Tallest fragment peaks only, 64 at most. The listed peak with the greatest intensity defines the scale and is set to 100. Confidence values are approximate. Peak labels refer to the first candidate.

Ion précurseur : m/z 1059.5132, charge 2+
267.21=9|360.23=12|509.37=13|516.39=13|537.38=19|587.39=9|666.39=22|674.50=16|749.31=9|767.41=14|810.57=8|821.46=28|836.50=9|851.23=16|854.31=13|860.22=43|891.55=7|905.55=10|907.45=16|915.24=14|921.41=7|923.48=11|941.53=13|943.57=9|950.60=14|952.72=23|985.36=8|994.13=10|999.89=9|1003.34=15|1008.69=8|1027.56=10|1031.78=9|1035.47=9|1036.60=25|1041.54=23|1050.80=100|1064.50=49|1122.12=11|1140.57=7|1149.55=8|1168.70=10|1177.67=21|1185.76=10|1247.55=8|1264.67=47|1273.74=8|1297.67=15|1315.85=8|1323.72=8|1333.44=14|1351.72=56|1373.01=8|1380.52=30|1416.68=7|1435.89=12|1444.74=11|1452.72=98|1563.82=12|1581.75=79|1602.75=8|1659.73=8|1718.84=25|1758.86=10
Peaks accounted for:
ion	m/z
y3	360.23
y5	516.39
y6	587.39
y7	674.50
y8	821.46
y9	950.60
y10	1064.50
y11	1177.67
y12	1264.67
y13	1351.72
y14	1452.72
y15	1581.75
y16	1718.84
y16++	860.22
y18++	952.72
b5	537.38
b6	666.39
b7	767.41
b8	854.31
b9	941.53
b11	1168.70
b12	1297.67
b13	1444.74
b15	1602.75
b16	1659.73
b17	1758.86
y12-NH3	1247.55
y15-H2O	1563.82
y18-H2O++	943.57
y19-H2O++	994.13
b7-H2O	749.31
b8-H2O	836.50
b9-H2O	923.48
b10-H2O	1036.60
a5	509.37
a11	1140.57
a13	1416.68
precursor-H2O++	1050.80
Peptide: LTGQHETSSINEFSAGVANR
Confidence: 0.99
Not ruled out: none
Formula: C88H140N28O33 | Monoisotopic mass: 2117.0138 Da | Explained intensity: 75% | Backbone bonds with an ion: 15 of 19 | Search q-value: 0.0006 | Source protein: Glutamine synthetase (LOC110087437, A0A6J0UVP6) | Neutral mass: 2117.012 Da | Residues the ladder does not order: L1-T2, G3-Q4, A18-R20

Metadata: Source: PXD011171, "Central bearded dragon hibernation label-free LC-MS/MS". Taxonomy: Pogona vitticeps. The study profiles transcriptome and proteome changes across the hibernation season in a reptile, the central bearded dragon. Brain, heart and skeletal muscle were taken from three male animals per time point; proteomics compared late hibernation with 2 months post-arousal using label-free quantification. The protein sample was treated with trypsin for digestion. The experiment used Orbitrap Fusion Lumos as its mass spectrometer. Low-resolution MS/MS; allow 0.5 m/z on fragment masses.